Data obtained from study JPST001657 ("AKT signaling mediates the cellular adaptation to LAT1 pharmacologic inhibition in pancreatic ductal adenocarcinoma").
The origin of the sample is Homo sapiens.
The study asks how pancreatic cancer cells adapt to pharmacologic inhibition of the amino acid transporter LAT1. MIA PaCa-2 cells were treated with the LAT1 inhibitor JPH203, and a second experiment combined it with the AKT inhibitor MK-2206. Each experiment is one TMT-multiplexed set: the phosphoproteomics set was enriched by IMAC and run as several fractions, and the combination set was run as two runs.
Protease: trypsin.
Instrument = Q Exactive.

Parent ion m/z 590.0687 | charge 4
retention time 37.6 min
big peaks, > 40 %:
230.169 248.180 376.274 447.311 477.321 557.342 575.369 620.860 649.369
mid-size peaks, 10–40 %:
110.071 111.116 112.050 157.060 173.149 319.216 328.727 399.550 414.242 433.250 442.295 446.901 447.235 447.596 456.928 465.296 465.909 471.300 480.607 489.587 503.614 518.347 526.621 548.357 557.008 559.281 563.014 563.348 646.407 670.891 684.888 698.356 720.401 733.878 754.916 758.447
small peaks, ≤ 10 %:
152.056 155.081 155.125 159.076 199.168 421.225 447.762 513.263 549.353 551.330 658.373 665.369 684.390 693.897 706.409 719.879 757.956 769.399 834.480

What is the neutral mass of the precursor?
2356.246 Da. Working: subtract the proton mass 1.00728 from the m/z, then multiply by 4.

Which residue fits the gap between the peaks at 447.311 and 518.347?
Here the gap is 71.036, a match for alanine (A) with its residue mass of 71.037.

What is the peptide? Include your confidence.
(tmt)-RK(tmt)AS(ph)GGQDGAASSAGAAK(tmt)
Reliability: 99%

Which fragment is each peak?
376.274 y1 +K(tmt)
447.311 y2 +A
518.347 y3 +A
575.369 y4 +G
646.407 y5 +A
446.901 b8^3
698.356 b9^2 +G
465.909 b9^3
733.878 b10^2 +A
489.587 b10^3
769.399 b11^2 +A
513.263 b11^3
559.281 y11-NH3^2
442.295 b4-H3PO4^2
563.348 b7-H3PO4^2
620.860 b8-H3PO4^2
649.369 b9-H3PO4^2
684.888 b10-H3PO4^2
720.401 b11-H3PO4^2
159.076 internal AS
230.169 cleaved tag
447.235 b8^3 isotope

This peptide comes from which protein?
Nucleolar pre-ribosomal-associated protein 1 (URB1, O60287), residues 6 to 23.